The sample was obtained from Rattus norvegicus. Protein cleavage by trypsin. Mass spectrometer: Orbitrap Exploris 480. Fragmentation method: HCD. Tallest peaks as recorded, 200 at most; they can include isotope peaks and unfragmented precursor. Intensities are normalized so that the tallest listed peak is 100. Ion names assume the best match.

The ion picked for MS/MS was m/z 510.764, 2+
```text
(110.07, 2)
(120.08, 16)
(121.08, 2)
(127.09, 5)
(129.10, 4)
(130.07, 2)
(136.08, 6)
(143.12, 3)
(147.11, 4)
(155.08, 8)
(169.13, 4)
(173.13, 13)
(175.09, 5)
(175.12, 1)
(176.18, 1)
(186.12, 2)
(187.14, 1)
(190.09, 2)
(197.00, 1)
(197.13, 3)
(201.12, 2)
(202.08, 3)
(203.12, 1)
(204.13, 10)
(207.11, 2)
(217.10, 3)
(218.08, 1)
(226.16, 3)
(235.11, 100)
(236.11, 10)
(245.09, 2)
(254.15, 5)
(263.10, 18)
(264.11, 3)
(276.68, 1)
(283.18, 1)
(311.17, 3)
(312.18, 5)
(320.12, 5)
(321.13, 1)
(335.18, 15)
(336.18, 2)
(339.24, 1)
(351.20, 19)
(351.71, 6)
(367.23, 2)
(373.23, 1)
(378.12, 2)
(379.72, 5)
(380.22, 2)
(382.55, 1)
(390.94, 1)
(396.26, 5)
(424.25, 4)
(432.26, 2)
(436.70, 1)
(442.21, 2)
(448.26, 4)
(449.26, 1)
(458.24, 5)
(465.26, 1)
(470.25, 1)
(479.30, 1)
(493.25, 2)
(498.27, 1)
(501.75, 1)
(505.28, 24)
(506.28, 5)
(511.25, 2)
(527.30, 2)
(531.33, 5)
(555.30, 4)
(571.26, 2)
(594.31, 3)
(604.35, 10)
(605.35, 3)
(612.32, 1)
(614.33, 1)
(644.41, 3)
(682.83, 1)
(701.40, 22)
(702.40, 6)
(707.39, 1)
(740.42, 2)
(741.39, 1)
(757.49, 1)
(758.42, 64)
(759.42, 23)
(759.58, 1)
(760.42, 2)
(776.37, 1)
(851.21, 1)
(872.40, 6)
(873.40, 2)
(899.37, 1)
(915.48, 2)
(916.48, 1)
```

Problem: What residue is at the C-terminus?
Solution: K = lysine.

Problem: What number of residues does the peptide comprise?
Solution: 10 residues long.

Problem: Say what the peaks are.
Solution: y1 +K 147.11; y2 +G 204.13; y3 +M 335.18; y4 +I 448.26; y5 +G 505.28; y6 +V 604.35; y7 +P 701.40; y7^2+ 351.20; y8 +G 758.42; y8^2+ 379.72; b2 +DF 263.10; b3 +G 320.12; y1-H2O 129.10; y2-H2O 186.12; y8-NH3 741.39; b2-H2O 245.09; a2 235.11; precursor-H2O^2+ 501.75; int. GP-CO 127.09; int. GP 155.08; int. PV-CO 169.13; int. PV 197.13; int. GPV 254.15; int. GPVG 311.17; int. PVGI 367.23; int. PVGIM 498.27; int. PVGIMG 555.30; F immonium 120.08; F immonium M+1 121.08; a2 M+1 236.11; b2 M+1 264.11; b3 M+1 321.13; y3 M+1 336.18; y7^2+ M+1 351.71; y8^2+ M+1 380.22; y4 M+1 449.26; y5 M+1 506.28; y6 M+1 605.35; y7 M+1 702.40; y8 M+1 759.42; y8 M+2 760.42

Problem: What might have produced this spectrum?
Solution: DFGPVGIMGK
Confidence: near certain, 99%

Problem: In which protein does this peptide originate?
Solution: Cytochrome P450 3A1 (Cyp3a1, P04800), residues 107 to 116; it is shared, with other genes numbering 2.